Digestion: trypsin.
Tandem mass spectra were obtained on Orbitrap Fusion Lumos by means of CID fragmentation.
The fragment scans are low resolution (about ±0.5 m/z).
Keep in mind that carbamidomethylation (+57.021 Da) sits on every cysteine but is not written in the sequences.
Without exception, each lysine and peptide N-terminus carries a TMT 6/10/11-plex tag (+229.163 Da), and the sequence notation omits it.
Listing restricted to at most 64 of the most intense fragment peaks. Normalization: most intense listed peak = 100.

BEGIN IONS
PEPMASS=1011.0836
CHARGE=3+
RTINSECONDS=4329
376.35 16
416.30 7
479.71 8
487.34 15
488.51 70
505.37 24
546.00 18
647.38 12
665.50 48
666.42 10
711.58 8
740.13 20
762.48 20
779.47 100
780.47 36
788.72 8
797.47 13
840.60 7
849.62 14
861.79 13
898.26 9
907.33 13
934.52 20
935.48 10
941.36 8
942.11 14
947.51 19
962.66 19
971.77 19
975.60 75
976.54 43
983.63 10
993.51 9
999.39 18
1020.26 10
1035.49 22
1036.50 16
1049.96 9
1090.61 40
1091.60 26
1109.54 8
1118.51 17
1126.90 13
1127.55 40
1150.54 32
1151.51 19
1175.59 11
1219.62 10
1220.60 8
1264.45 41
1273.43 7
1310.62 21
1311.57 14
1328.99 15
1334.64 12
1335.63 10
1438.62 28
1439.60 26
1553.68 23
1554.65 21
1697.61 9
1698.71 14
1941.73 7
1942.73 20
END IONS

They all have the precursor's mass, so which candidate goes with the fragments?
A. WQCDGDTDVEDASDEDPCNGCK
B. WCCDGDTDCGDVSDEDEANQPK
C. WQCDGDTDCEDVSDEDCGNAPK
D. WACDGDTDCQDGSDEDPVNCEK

Chosen: D (WACDGDTDCQDGSDEDPVNCEK). The b and y ion matches total 2 for A, 4 for B, 2 for C and 29 for D.

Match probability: 99%
Ions assigned: y4 779.47; y6 975.60; y6^2+ 488.51; y3 665.50; y6 M+1 976.54; b20^2+ 1264.45; y7 1090.61; y4 M+1 780.47; b8 1150.54; b10 1438.62; b10 M+1 1439.60; y7 M+1 1091.60; y2 505.37; b11 1553.68; b7 1035.49; b11 M+1 1554.65; b9 1310.62; b4 or y4-17 762.48; y11^2+ 740.13; b6 934.52; b15^2+ 971.77; b15-18^2+ 962.66; b8 M+1 1151.51; y15^2+ 999.39; y7^2+ 546.00; y1 376.35; b7 M+1 1036.50; b2 487.34; b21^2+ 1328.99; b9 M+1 1311.57; b13^2+ 849.62; b14^2+ 907.33; y12^2+ 797.47; y13^2+ 861.79; y9 1334.64; b3 647.38; b6 M+1 935.48; y8 1219.62; y3 M+1 666.42; y9 M+1 1335.63; b13 1697.61; y10^2+ 711.58; y14^2+ 941.36; y8 M+1 1220.60; b13-18^2+ 840.60; b15 1941.73; b1 416.30; y20^2+ 1273.43